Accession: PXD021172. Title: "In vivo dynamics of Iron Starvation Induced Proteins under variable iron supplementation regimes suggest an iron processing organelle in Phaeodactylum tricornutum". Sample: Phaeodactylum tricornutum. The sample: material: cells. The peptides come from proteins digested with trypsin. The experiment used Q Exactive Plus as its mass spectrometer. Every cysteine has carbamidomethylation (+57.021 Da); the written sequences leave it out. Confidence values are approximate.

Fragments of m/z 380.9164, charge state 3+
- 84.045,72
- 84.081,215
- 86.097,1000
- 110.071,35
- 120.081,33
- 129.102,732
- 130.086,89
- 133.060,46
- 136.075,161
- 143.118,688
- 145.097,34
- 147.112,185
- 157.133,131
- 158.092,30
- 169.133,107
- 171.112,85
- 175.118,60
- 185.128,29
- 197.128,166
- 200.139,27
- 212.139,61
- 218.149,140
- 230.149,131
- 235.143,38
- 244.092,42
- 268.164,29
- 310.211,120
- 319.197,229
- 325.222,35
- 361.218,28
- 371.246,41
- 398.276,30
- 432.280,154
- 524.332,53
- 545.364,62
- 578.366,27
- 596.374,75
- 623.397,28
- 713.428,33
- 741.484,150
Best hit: GITKPVIITAK, near certain
Mods: none
Molecular formula: C53H97N13O14
Calculated mass: 1139.7278 Da
Matched intensity: 83%
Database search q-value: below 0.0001
Order not fixed by the main ion series: G1-I2, T3-K4, P5-V6
Peaks accounted for:
| m/z | ion |
|---|---|
| 147.112 | y1 |
| 218.149 | y2 |
| 319.197 | y3 |
| 432.280 | y4 |
| 545.364 | y5 |
| 741.484 | y7 |
| 371.246 | y7^2+ |
| 171.112 | b2 |
| 596.374 | b6 |
| 129.102 | y1-18 |
| 130.086 | y1-17 |
| 200.139 | y2-18 |
| 578.366 | b6-18 |
| 143.118 | a2 |
| 169.133 | int(PV-28) |
| 197.128 | int(PV) |
| 212.139 | int(TK-18) |
| 230.149 | int(TK) |
| 310.211 | int(PVI) |
| 325.222 | int(KPV) |
| 84.081 | K-17 immonium |
| 86.097 | L/I immonium |